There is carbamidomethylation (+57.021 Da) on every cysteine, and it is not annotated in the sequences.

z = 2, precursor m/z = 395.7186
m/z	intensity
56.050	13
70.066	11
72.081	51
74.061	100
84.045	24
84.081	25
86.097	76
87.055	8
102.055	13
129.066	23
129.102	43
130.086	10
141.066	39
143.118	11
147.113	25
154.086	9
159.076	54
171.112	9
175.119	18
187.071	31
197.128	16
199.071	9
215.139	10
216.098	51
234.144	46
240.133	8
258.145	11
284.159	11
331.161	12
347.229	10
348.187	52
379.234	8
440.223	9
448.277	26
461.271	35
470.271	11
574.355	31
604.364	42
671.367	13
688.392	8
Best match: GEGVTLSK (near certain, 99%)
Precursor error: -0.7 ppm
From protein: Glutamate dehydrogenase (RAM_35035, A0A9R0UC81)
Protein positions: 608-615
Protein's organism: Amycolatopsis mediterranei
Neutral mass: 789.423 Da
Residues whose order the peaks leave open: G1-E2, G3-V4
Peaks accounted for: y1 = 147.113, y2 = 234.144, y3 = 347.229, y4 = 448.277, y6 = 604.364, b2 = 187.071, y1-H2O = 129.102, y1-NH3 = 130.086, a2 = 159.076, a3 = 216.098, internal TL-H2O = 197.128, internal TL = 215.139, internal GVT-H2O = 240.133, internal GVT = 258.145, immonium V = 72.081, immonium T = 74.061, immonium E-H2O = 84.045, immonium K-NH3 = 84.081, immonium L/I = 86.097, immonium E = 102.055

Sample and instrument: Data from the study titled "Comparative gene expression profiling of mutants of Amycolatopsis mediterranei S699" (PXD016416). Sample origin: Amycolatopsis mediterranei S699. Proteome profiling compares wild type Amycolatopsis mediterranei S699 with the mutant DCO#34, which produces 24-desmethylrifamycin B, at 42 h and 96 h of growth to study how rifamycin and its analog are made. A strain that does not produce the analog serves as negative control. Conditions of this sample: material: cells. Enzyme used for proteolysis: trypsin. Mass spectrometer: Q Exactive.